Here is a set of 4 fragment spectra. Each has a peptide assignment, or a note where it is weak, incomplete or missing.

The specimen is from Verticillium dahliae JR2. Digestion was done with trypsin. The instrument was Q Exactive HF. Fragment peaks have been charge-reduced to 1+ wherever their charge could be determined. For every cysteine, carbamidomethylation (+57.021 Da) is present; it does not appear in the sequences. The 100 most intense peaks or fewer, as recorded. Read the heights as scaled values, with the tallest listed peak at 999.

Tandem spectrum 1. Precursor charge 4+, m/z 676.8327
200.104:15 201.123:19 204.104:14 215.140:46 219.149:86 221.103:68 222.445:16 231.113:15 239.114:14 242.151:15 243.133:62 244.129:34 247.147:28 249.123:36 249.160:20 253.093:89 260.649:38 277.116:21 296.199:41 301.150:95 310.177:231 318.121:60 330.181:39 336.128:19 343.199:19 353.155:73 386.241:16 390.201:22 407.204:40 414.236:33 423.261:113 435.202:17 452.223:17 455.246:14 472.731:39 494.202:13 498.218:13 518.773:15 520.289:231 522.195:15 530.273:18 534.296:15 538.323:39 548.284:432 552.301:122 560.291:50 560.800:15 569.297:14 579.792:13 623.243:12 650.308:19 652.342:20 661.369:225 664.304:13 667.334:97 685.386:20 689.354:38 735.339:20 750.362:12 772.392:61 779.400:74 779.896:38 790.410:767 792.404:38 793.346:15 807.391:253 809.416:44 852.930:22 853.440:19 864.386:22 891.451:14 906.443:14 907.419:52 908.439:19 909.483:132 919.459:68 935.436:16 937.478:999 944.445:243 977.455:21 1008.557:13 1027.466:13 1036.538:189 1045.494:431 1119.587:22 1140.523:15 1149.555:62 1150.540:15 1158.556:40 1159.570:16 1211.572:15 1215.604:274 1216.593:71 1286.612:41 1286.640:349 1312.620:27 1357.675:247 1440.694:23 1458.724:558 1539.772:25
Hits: unknown

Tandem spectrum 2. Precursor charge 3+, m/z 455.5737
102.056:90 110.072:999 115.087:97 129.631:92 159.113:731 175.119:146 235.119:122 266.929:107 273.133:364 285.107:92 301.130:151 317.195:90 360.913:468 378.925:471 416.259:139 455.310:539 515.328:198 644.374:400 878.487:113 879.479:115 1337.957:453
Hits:
1. SVHYPHEVVAAR | 0.98
Molecular formula: C61H93N19O17
Assigned peaks: 175.12: y1 | 317.20: y3 | 416.26: y4 | 515.33: y5 | 644.37: y6 | 878.49: y8 | 159.11: a2 | 235.12: int PH | 273.13: int HY-CO | 301.13: int HY | 102.06: immonium E | 110.07: immonium H

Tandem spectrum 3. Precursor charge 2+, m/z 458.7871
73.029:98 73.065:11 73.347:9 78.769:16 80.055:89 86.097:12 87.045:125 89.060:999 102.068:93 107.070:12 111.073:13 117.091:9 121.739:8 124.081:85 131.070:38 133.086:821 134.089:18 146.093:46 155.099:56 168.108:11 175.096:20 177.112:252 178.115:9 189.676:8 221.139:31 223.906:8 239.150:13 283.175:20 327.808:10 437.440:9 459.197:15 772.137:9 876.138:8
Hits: not identified

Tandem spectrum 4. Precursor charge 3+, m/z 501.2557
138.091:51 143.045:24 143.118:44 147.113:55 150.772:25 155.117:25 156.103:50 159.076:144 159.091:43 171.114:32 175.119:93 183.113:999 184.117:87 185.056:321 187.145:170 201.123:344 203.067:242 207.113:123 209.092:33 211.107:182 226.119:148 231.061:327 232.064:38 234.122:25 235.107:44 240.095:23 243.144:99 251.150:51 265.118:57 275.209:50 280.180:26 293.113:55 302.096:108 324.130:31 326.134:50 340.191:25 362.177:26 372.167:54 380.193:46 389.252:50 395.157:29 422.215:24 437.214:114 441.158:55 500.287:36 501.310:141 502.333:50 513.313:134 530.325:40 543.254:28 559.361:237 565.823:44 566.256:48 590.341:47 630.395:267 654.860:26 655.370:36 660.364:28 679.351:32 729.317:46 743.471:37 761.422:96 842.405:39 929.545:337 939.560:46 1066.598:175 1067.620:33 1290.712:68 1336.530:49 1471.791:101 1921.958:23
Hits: none found